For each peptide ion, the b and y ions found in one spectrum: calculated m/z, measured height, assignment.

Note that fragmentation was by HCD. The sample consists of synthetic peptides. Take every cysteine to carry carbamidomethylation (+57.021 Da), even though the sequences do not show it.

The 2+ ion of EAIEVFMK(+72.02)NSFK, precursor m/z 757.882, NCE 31
-----
147.113	271 (y(1))
201.087	999 (b(2))
294.181	42 (y(2))
314.171	248 (b(3))
381.213	215 (y(3))
413.710	26 (y(6)^2)
443.214	165 (b(4))
495.256	312 (y(4))
536.778	38 (y(8)^2)
542.282	9 (b(5))
693.360	85 (y(11)^2)
695.372	303 (y(5))
820.391	119 (b(7))
826.413	335 (y(6))
973.481	748 (y(7))
1072.550	330 (y(8))
1134.550	20 (b(9))
1201.592	260 (y(9))
1314.676	67 (y(10))
-----

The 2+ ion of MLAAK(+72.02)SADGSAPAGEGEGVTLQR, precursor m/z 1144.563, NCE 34
-----
175.119	149 (y(1))
245.132	163 (b(2))
303.178	65 (y(2))
316.169	253 (b(3))
387.206	91 (b(4))
416.262	61 (y(3))
517.309	138 (y(4))
587.322	68 (b(5))
673.399	165 (y(6))
802.442	30 (y(7))
859.463	205 (y(8))
1045.527	130 (y(10))
1116.564	42 (y(11))
1213.617	999 (y(12))
1284.654	265 (y(13))
1371.686	99 (y(14))
1428.708	306 (y(15))
1543.735	173 (y(16))
1614.772	139 (y(17))
1701.804	233 (y(18))
1901.920	36 (y(19))
-----

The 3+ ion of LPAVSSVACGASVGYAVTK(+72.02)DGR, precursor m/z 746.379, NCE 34
-----
175.119	579 (y(1))
211.144	56 (b(2))
232.140	379 (y(2))
282.181	70 (b(3))
324.669	21 (y(5)^2)
347.167	123 (y(3))
374.203	45 (y(6)^2)
381.250	39 (b(4))
468.282	45 (b(5))
491.254	25 (y(8)^2)
547.283	237 (y(4))
555.314	29 (b(6))
648.331	604 (y(5))
648.333	604 (y(12)^2)
654.382	136 (b(7))
725.419	130 (b(8))
747.400	719 (y(6))
818.437	508 (y(7))
928.944	33 (y(18)^2)
942.471	75 (b(10))
981.500	318 (y(8))
1038.521	999 (y(9))
1137.590	115 (y(10))
1224.622	148 (y(11))
-----